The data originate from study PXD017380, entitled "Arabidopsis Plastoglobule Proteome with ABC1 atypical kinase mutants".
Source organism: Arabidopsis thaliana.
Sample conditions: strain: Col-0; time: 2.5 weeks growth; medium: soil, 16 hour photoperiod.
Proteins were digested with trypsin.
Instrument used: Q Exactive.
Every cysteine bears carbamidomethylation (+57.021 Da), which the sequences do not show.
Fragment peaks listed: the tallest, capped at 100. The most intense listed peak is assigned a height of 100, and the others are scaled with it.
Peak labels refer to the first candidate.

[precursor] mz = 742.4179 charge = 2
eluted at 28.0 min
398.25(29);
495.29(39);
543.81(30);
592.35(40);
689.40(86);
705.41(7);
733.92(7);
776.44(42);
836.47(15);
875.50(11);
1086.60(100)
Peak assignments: 592.35 (y6), 689.40 (y7 +P), 776.44 (y8 +S), 875.50 (y9 +V), 543.81 (y11^2+ +PN), 495.29 (b5), 1086.60 (b11), 733.92 (p-17^2+)
Assignment: VLANPNVSPPPPPGK
Confidence: 0.99
Modifications: none; Molecular formula: C68H110N18O19; Calculated monoisotopic mass: 1482.8195 Da; Precursor error: +1.2 ppm; Backbone bonds with an ion: 7 of 14; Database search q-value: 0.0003; Measured neutral mass: 1482.821 Da; Order not shown by the fragments: V1-N4, P12-K15